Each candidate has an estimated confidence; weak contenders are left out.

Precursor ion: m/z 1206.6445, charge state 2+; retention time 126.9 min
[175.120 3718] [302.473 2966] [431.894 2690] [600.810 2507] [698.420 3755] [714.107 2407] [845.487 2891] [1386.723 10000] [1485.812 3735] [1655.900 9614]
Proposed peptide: ESGSPLSVGLVGNAAEVFPELLAR (prob. 90%)
Intensity explained: 76%
Bonds covered: 6 of 23
Precursor neutral mass: 2411.274 Da
Order not shown by the fragments: E1-V8, G9-L10, G12-V17, P19-A23
Marked peaks: 1386.72 y13, 1655.90 y16, 698.42 y6, 1485.81 y14, 175.12 y1, 845.49 y7

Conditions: Taxonomy: Microbacterium sp. LEw-1055. Sample conditions: strain: Viu22. Digestion: trypsin. The experiment used Q Exactive HF as its mass spectrometer.